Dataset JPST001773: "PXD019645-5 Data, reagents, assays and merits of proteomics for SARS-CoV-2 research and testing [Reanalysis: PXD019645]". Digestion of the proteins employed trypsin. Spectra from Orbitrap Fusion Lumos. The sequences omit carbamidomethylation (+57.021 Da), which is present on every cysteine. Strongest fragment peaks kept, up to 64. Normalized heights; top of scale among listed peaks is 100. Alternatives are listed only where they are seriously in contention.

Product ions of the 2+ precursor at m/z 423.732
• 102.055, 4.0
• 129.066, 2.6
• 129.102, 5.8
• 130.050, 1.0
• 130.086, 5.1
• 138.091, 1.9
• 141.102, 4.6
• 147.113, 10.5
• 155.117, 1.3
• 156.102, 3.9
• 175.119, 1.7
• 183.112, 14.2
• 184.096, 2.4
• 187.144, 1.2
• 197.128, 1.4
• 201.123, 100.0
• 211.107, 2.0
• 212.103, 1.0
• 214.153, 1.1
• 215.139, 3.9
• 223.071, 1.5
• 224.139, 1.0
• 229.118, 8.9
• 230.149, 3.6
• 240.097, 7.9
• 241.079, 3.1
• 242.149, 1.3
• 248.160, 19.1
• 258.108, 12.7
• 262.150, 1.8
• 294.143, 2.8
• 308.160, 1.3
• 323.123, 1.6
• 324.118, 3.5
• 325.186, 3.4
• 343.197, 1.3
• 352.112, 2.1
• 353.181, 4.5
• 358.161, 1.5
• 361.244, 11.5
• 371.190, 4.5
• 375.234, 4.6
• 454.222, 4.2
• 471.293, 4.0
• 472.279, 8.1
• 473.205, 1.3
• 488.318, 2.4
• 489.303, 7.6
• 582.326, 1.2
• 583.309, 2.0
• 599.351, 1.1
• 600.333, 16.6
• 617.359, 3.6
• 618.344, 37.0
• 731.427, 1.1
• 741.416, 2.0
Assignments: y1 +K = 147.11, y2 +T = 248.16, y3 +L = 361.24, y4 +Q = 489.30, y5 +E = 618.34, y6 +L = 731.43, b2 +DL = 229.12, b3 +E = 358.16, y1-H2O = 129.10, y1-NH3 = 130.09, y2-H2O = 230.15, y4-H2O = 471.29, y4-NH3 = 472.28, y5-H2O = 600.33, b2-H2O = 211.11, a2 = 201.12, internal-LT-CO = 187.14, internal-LT-H2O = 197.13, internal-QL-CO = 214.15, internal-LT = 215.14, internal-EQ-H2O = 240.10, internal-QL = 242.15, internal-EQ = 258.11, internal-QLT-H2O = 325.19, internal-QLT = 343.20, internal-LEQ-H2O = 353.18, internal-LEQ = 371.19, imm(E) = 102.06
Rank 1: DLEQLTK, probability 0.99
Mods: none
Molecular formula: C36H63N9O14
Share of listed intensity explained: 79%
Cleavages seen: 6 of 6
Residues the ladder does not order: none